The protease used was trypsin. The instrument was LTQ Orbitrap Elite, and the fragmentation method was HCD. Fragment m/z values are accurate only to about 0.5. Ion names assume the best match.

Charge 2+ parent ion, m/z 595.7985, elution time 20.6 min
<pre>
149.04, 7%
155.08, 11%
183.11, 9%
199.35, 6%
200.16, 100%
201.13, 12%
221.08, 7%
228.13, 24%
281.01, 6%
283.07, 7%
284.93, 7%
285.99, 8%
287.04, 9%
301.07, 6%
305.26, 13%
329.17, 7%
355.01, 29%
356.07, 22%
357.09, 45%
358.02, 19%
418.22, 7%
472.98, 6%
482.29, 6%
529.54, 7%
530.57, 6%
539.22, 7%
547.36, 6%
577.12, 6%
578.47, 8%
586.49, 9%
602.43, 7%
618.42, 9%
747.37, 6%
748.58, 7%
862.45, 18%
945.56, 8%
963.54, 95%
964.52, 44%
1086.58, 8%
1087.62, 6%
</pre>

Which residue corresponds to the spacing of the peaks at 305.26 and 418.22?
Measured gap 112.96 versus residue mass 113.08: a match to leucine or isoleucine (L/I).

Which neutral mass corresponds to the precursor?
1189.582 Da, which is the difference m/z − 1.00728 multiplied by 2.

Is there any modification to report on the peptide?
Nope.

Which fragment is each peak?
305.26: y3, 418.22: y4, 547.36: y5, 618.42: y6, 747.37: y7, 862.45: y8, 963.54: y9, 482.29: y9(2+), 228.13: b2, 329.17: b3, 200.16: a2, 945.56: y9-H2O or a9, 964.52: y9 13C

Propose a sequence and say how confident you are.
NITDEAEISAK
Match confidence: very strong